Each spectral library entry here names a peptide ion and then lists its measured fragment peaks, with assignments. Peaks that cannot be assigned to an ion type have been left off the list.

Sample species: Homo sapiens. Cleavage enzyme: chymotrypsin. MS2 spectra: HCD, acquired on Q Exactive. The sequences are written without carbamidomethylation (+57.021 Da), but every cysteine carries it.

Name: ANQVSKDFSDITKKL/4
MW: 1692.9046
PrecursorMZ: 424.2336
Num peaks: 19
120.081 100 immonium F
132.102 16 y1
169.061 18 b2-NH3
186.088 16 b2
260.197 31 y2
301.716 15 y5^2
388.292 9 y3
402.743 13 y7^2
427.907 16 y11^3
460.927 7 y12^3
476.281 7 y8^2
489.342 33 y4
533.793 17 y9^2
597.842 7 y10^2
602.423 11 y5
641.357 24 y11^2
690.889 20 y12^2
717.457 9 y6
804.481 9 y7
Confidence: confident, 99%

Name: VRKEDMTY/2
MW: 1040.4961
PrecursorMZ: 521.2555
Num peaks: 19
136.076 58 immonium Y
182.081 100 y1
233.095 11 internal MT
239.150 14 b2-NH3
265.118 14 y2-H2O
283.129 81 y2
314.675 15 b5^2
380.193 11 b6^2
421.713 70 b7-H2O^2
430.718 41 b7^2
512.248 41 parent-H2O^2
513.315 12 b4
610.331 17 b5-H2O
628.340 100 b5
731.391 10 a6
759.381 74 b6
832.434 18 a7
842.417 34 b7-H2O
860.427 30 b7
Confidence: probable, 90%

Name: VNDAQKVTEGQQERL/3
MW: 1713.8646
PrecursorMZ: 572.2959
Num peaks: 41
159.076 7 internal DA-CO
186.087 7 internal GQ
186.123 15 a2
187.071 8 internal DA
197.092 30 b2-NH3
200.103 8 internal AQ
214.118 48 b2
230.077 19 internal ND
257.160 9 internal QK
288.202 17 y2
301.114 14 internal NDA
312.119 9 b3-NH3
315.129 11 internal DAQ
329.146 21 b3
383.155 9 b4-NH3
417.247 20 y3
429.173 10 internal NDAQ
545.304 53 y4
594.321 31 y10^2
639.311 11 b6-NH3
649.347 15 y11-H2O^2
649.840 23 y11-NH3^2
656.335 24 b6
658.349 12 y11^2
673.367 15 y5
693.870 32 y12^2
713.356 9 y6-NH3
730.383 75 y6
738.381 8 b7-NH3
742.871 19 y13-NH3^2
751.383 73 y13^2
755.398 10 b7
799.401 8 y14-H2O^2
799.893 27 y14-NH3^2
808.404 91 y14^2
859.425 43 y7
943.446 11 y8-NH3
960.473 100 y8
1042.524 7 b10
1059.542 66 y9
1187.635 21 y10
Confidence: confident, 99%

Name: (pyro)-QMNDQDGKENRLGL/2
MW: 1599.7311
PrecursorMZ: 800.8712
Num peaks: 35
189.123 8 y2
230.077 11 internal ND
243.080 10 b2
244.093 6 internal DQ
357.122 27 b3
358.134 6 internal NDQ
443.756 17 y8^2
458.308 15 y4
472.150 44 b4
489.175 13 internal MNDQ
501.274 8 y9^2
556.297 21 y10-H2O^2
556.790 49 y10-NH3^2
565.301 42 y10^2
572.352 49 y5
583.181 6 b5-NH3
600.209 9 b5
622.815 16 y11^2
641.759 6 b11-NH3^2
650.272 30 b11^2
679.837 14 y12^2
697.223 6 b6-H2O
698.205 10 b6-NH3
701.394 72 y6
706.813 13 b12^2
715.233 11 b6
735.326 11 b13^2
791.867 31 parent-H2O^2
792.362 62 parent-NH3^2
829.489 15 y7
886.507 100 y8
983.534 6 y9-H2O
1001.538 54 y9
1029.392 14 b9
1129.602 11 y10
Confidence: confident, 99%

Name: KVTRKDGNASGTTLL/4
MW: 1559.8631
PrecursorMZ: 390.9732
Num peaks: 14
132.102 100 y1
245.186 7 y2
450.255 5 b8^2
485.777 12 b9^2
520.288 7 b10-H2O^2
520.782 9 b10-NH3^2
529.291 14 b10^2
548.798 6 b11-H2O^2
549.292 8 b11-NH3^2
557.802 19 b11^2
599.321 44 b12-H2O^2
608.326 24 b12^2
649.845 25 b13-H2O^2
658.850 17 b13^2
Confidence: confident, 99%